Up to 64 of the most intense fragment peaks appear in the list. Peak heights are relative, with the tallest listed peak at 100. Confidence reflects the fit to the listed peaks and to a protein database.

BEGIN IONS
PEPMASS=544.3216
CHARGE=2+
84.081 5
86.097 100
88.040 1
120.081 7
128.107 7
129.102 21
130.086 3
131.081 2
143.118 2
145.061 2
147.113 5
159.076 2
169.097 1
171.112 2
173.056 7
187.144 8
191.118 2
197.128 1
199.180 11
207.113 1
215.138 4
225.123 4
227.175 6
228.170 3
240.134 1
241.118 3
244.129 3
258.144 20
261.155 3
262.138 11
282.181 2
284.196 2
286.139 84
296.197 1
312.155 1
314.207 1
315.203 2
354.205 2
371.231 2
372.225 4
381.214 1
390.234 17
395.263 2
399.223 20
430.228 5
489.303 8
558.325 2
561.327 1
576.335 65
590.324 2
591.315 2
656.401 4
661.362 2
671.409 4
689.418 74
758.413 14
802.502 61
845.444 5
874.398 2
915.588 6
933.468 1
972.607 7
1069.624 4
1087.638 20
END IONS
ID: DGLLISVKDK
Match probability: 0.99
Molecular formula: C48H86N12O16; Calculated mass: 1086.6285 Da; Mass error: +0.2 ppm; Intensity explained: 87%; Bond coverage: 9 of 9; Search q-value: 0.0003; Measured neutral mass: 1086.629 Da
Peak annotations: 84.081 (immonium K-NH3); 86.097 (immonium L/I); 88.040 (a1+); 129.102 (y1-H2O+); 130.086 (y1-NH3+); 143.118 (int(GL-CO)); 145.061 (a2+); 147.113 (y1+); 171.112 (int(GL)); 173.056 (b2+); 199.180 (int(LL-CO)); 227.175 (int(LL)); 228.170 (int(VK)); 244.129 (y2-H2O+); 258.144 (a3+); 262.138 (y2+); 284.196 (int(GLL)); 286.139 (b3+); 296.197 (int(LIS-H2O)); 314.207 (int(LIS)); 315.203 (int(SVK)); 371.231 (a4+); 372.225 (y3-H2O+); 381.214 (b4-H2O+); 390.234 (y3+); 399.223 (b4+); 430.228 (int(SVKD)); 489.303 (y4+); 558.325 (y5-H2O+); 576.335 (y5+); 671.409 (y6-H2O+); 689.418 (y6+); 802.502 (y7+); 915.588 (y8+); 972.607 (y9+); 1087.638 (precursor+)

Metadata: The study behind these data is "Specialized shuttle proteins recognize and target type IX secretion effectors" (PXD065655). Biological source: Flavobacterium johnsoniae. Sample details: strain: CJ1827 (streptomycin-resistant derivative of ATCC 17061); material: cell lysate; medium: Casitone Yeast Extract (CYE); extract: anti-GFP co-immunoprecipitation after DSSO cross-linking. Digested with trypsin. The mass spectrometer was Q Exactive Plus. These are deconvoluted peaks, so an ion of higher charge, the precursor included, can appear at its 1+ m/z.